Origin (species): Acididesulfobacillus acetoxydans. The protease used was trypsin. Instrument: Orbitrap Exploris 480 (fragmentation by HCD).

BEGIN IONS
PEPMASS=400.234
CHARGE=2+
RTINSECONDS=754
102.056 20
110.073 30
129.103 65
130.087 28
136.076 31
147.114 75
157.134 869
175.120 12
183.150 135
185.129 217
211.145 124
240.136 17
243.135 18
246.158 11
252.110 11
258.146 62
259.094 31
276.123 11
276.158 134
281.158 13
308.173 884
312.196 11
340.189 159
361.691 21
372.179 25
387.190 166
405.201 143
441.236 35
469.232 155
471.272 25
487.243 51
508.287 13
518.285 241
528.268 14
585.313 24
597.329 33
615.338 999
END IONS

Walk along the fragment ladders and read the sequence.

Precursor: m/z 400.234; charge: 2+; neutral mass: 798.453 Da.

With water plus a proton (19.018) as the starting point, the y ladder from the C-terminus reads:
y1 147.114: +128.096 = K
y2 276.158: +129.044 = E
y3 405.201: +129.043 = E
y4 518.285: +113.084 = L/I
y5 615.338: +97.053 = P
Subtract the last y ion from the whole peptide (MH+): 184.12 = a gap, perhaps A + L/I

From these steps alone: [184.12 Da]PLEEK. Any L could be I.

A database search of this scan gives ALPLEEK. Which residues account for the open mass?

AL weighs 184.121, for the gap of 184.12.
Peptide mass: 798.449 Da (calculated).

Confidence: very strong
Labelled peaks:
m/z 102.056: immonium E
m/z 129.103: y1-H2O
m/z 130.087: y1-NH3
m/z 147.114: y1
m/z 157.134: a2
m/z 183.150: LP-CO internal
m/z 185.129: b2
m/z 211.145: LP internal
m/z 243.135: LE internal
m/z 258.146: y2-H2O
m/z 259.094: EE internal
m/z 276.158: y2
m/z 308.173: y5++
m/z 340.189: PLE internal
m/z 372.179: LEE internal
m/z 387.190: y3-H2O
m/z 405.201: y3
m/z 469.232: PLEE internal
m/z 518.285: y4
m/z 597.329: y5-H2O
m/z 615.338: y5